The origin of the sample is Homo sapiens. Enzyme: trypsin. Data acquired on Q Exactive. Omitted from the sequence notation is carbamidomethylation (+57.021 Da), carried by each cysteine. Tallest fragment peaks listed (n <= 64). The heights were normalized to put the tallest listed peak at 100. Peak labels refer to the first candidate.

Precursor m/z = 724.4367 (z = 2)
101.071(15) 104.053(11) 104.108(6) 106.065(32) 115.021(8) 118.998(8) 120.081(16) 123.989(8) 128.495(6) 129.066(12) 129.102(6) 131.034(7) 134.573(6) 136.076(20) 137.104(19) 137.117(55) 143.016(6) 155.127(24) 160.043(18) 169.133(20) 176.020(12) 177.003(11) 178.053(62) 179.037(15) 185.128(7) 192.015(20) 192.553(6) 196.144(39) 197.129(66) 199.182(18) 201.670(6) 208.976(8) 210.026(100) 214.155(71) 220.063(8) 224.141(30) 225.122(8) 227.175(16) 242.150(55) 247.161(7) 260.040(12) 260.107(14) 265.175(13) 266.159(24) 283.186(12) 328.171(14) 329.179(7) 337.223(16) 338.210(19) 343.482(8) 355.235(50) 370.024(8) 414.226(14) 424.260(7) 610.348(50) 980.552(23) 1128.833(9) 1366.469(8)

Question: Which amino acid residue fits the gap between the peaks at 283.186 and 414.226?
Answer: The step is 131.040; methionine (M) has residue mass 131.040 and matches it.

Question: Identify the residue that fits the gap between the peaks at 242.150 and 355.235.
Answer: Taking the difference yields 113.085, in agreement with leucine or isoleucine (L/I), residue mass 113.084.

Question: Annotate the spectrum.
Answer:
214.155 a2
242.150 b2
137.117 y1-H2O
355.235 b3
610.348 y5
224.141 b2-H2O
266.159 y2-NH3
155.127 y1
980.552 y8
338.210 b3-NH3
337.223 b3-H2O
120.081 F immonium
101.071 a1
414.226 y3
328.171 internal-PVM
265.175 y2-H2O
283.186 y2
104.053 M immonium
225.122 b2-NH3

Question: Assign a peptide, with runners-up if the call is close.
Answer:
- QLLLSFK[+8.0142]PVMQK[+8.0142] 0.99

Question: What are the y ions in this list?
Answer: y1, y2, y3, y5 and y8.

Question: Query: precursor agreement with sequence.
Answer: m/z (calc) = 724.4374; error = -1.0 ppm.